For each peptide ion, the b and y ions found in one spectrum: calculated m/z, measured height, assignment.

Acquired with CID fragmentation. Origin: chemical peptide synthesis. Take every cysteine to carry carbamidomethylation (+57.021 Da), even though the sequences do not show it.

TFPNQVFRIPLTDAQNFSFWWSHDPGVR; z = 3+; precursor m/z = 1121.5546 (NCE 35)
428.262 42 y4
543.289 1 y5
570.273 2 y9²⁺
680.347 2 y6
687.346 2 b6
767.379 8 y7
817.879 2 y13²⁺
834.414 1 b7
864.957 2 b15²⁺
881.908 1 y14²⁺
917.426 8 y15²⁺
921.979 1 b16²⁺
953.459 14 y8
974.940 2 y16²⁺
990.516 5 b8
995.513 3 b17²⁺
1025.464 2 y17²⁺
1039.029 36 b18²⁺
1082.006 4 y18²⁺
1103.600 15 b9
1139.538 6 y9
1187.074 1 y20²⁺
1205.603 3 b20²⁺
1265.125 2 y21²⁺
1286.607 5 y10
1298.642 3 b21²⁺
1313.736 4 b11
1338.659 3 y22²⁺
1342.158 1 b22²⁺
1373.639 6 y11
1388.193 3 y23²⁺
1410.688 4 b23²⁺
1414.784 3 b12
1452.222 1 y24²⁺
1468.201 100 b24²⁺
1520.707 2 y12
1529.811 8 b13
1545.238 2 b26²⁺
1557.770 5 y26²⁺
1594.772 5 b27²⁺
1600.848 2 b14
1634.750 2 y13
1728.907 1 b15
1833.846 2 y15

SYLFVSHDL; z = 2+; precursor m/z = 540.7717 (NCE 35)
247.129 5 y2
251.103 43 b2
364.187 38 b3
384.188 14 y3
415.724 10 y7²⁺
471.220 43 y4
475.224 14 b8²⁺
497.256 10 y8²⁺
511.255 33 b4
570.288 52 y5
610.324 24 b5
697.356 10 b6
717.357 100 y6
830.441 90 y7
834.414 14 b7
949.441 10 b8

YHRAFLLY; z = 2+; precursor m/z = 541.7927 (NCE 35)
182.081 6 y1
295.165 6 y2
301.130 4 b2
338.172 1 b5²⁺
391.732 2 y6²⁺
394.714 10 b6²⁺
408.249 1 y3
451.256 100 b7²⁺
457.231 2 b3
460.261 4 y7²⁺
528.268 1 b4
675.336 5 b5
782.456 6 y6
788.420 14 b6
901.504 11 b7

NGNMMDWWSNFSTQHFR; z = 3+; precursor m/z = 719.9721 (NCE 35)
286.115 5 b3
322.187 2 y2
344.680 1 y5²⁺
388.196 1 y6²⁺
417.155 9 b4
459.246 1 y3
461.730 3 y7²⁺
548.196 2 b5
562.268 17 y9²⁺
587.305 2 y4
655.307 32 y10²⁺
663.223 12 b6
688.353 6 y5
748.347 28 y11²⁺
775.385 3 y6
805.860 76 y12²⁺
849.302 1 b7
871.381 100 y13²⁺
922.453 1 y7
936.901 88 y14²⁺
993.922 33 y15²⁺
1022.433 8 y16²⁺
1036.496 2 y8
1123.528 2 y9

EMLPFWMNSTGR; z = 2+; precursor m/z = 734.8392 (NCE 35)
261.090 8 b2
333.188 2 y3
374.174 9 b3
420.220 5 y4
534.263 15 y5
548.256 100 y9²⁺
604.798 33 y10²⁺
618.296 2 b5
665.304 27 y6
804.375 6 b6
851.383 21 y7
935.415 4 b7
998.451 4 y8
1049.458 2 b8
1095.504 93 y9
1208.588 5 y10

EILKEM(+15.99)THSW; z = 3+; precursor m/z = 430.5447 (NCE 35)
205.097 3 y1
339.139 6 y5²⁺
403.661 70 y6²⁺
467.708 100 y7²⁺
524.250 38 y8²⁺
530.236 3 y4
543.268 3 b9²⁺
580.792 1 y9²⁺

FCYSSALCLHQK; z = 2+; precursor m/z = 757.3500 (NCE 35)
275.171 11 y2
308.106 31 b2
399.718 6 y6²⁺
412.230 20 y3
435.237 5 y7²⁺
471.170 19 b3
478.753 1 y8²⁺
522.269 4 y9²⁺
525.314 21 y4
558.202 8 b4
603.800 32 y10²⁺
645.234 5 b5
684.297 37 b11²⁺
685.345 68 y5
716.271 25 b6
798.429 46 y6
829.355 7 b7
869.466 54 y7
956.498 56 y8
989.386 5 b8
1043.530 61 y9
1102.470 5 b9
1206.594 100 y10
1239.529 39 b10
1366.624 17 y11
1367.587 19 b11

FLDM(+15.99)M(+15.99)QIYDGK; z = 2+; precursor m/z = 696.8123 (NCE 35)
204.134 11 y2
261.160 14 b2
298.158 2 y5²⁺
319.161 32 y3
376.187 9 b3
482.225 97 y4
509.223 5 y8²⁺
523.222 6 b4
566.736 71 y9²⁺
595.309 32 y5
623.278 27 y10²⁺
670.258 8 b5
723.367 13 y6
798.316 14 b6
870.403 22 y7
911.400 54 b7
1017.438 19 y8
1074.464 32 b8
1132.465 100 y9
1189.490 41 b9
1245.549 2 y10
1246.512 4 b10

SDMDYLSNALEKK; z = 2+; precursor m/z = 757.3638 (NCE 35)
275.208 9 y2
334.107 2 b3
404.250 5 y3
449.134 14 b4
451.769 3 y8²⁺
517.334 10 y4
533.301 20 y9²⁺
588.372 8 y5
590.814 15 y10²⁺
612.197 15 b5
656.334 100 y11²⁺
684.311 3 b12²⁺
702.414 18 y6
713.848 6 y12²⁺
725.281 15 b6
789.446 80 y7
812.313 3 b7
902.531 58 y8
926.356 1 b8
997.393 7 b9
1065.594 38 y9
1110.477 4 b10
1180.621 16 y10
1239.520 6 b11
1311.661 2 y11
1367.615 2 b12

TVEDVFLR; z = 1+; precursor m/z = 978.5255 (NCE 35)
330.166 1 b3
435.271 4 y3
445.193 7 b4
534.340 100 y4
544.261 6 b5
649.367 40 y5
691.330 5 b6
778.409 2 y6
804.414 2 b7
877.478 3 y7

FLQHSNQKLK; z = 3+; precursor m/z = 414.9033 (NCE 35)
147.113 4 y1
260.197 6 y2
261.160 30 b2
263.642 2 b4²⁺
307.158 1 b5²⁺
315.700 13 y5²⁺
359.216 7 y6²⁺
364.180 16 b6²⁺
388.292 28 y3
389.218 5 b3
428.209 19 b7²⁺
491.775 81 y8²⁺
492.257 39 b8²⁺
516.350 5 y4
526.277 25 b4
548.799 100 b9²⁺
630.393 2 y5
717.425 6 y6
727.352 1 b6
854.484 1 y7

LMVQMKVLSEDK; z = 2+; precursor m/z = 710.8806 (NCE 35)
245.132 21 b2
262.140 25 y2
344.200 9 b3
391.182 5 y3
409.735 4 y7²⁺
472.259 9 b4
475.255 4 y8²⁺
478.214 37 y4
539.284 14 y9²⁺
580.314 16 b10²⁺
588.818 100 y10²⁺
591.298 30 y5
603.299 9 b5
637.828 32 b11²⁺
654.339 35 y11²⁺
690.367 37 y6
731.394 7 b6
818.462 40 y7
830.463 25 b7
943.547 35 b8
949.502 47 y8
1030.579 5 b9
1077.561 32 y9
1159.621 19 b10
1176.629 32 y10
1274.648 28 b11

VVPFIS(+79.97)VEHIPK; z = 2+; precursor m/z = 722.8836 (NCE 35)
244.166 4 y2
357.250 1 y3
494.309 2 y4
556.349 3 b5
575.289 50 y9²⁺
601.305 1 b10²⁺
623.351 3 y5
623.815 100 y10²⁺
649.831 1 b11²⁺
673.349 6 y11²⁺
889.418 2 y7
1002.502 1 y8
1088.518 2 b9
1149.570 1 y9
1201.602 4 b10
1246.623 2 y10

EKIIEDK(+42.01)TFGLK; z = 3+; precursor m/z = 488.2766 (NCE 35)
147.113 10 y1
232.647 7 y4²⁺
242.660 2 b4²⁺
258.145 2 b2
260.197 5 y2
283.171 10 y5²⁺
317.218 31 y3
368.224 26 y6²⁺
371.229 3 b3
425.737 66 y7²⁺
449.748 8 b7²⁺
464.287 51 y4
490.258 1 y8²⁺
500.271 5 b8²⁺
546.800 17 y9²⁺
565.334 100 y5
573.806 2 b9²⁺
602.316 3 b10²⁺
603.342 13 y10²⁺
613.356 4 b5
658.858 7 b11²⁺
667.390 1 y11²⁺
728.383 8 b6
735.440 10 y6
850.467 10 y7